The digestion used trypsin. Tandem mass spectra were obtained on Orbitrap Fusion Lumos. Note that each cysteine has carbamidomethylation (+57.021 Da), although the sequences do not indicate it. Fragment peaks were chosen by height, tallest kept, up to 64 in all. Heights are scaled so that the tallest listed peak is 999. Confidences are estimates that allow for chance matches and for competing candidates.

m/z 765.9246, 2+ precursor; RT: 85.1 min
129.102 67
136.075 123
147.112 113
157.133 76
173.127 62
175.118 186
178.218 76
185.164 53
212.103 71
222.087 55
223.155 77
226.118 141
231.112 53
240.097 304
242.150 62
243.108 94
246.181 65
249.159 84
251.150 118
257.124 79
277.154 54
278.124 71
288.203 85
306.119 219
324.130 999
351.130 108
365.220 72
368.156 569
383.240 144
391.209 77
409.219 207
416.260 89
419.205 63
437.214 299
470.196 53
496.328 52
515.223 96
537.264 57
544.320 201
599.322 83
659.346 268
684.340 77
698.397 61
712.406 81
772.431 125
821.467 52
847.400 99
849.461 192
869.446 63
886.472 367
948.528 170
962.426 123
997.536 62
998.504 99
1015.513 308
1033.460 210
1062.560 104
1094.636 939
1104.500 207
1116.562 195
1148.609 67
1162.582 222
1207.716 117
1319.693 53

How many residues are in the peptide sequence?
Residues: 14.

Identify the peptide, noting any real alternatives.
- EGHLPSVLAMIHVK (prob. 99%)

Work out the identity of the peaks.
129.102 -> y1-H2O, 147.112 -> y1, 246.181 -> y2, 306.119 -> b3-H2O, 324.130 -> b3, 383.240 -> y3, 409.219 -> a4, 419.205 -> b4-H2O, 437.214 -> b4, 496.328 -> y4, 599.322 -> internal PSVLAM, 698.397 -> y6, 886.472 -> b9-H2O, 1094.636 -> y10, 1148.609 -> b11, 1207.716 -> y11

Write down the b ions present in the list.
b3, b4 and b11.

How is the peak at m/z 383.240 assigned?
The peak at m/z 383.240 comes from y3, that is, the last 3 residues (HVK), charge 1+.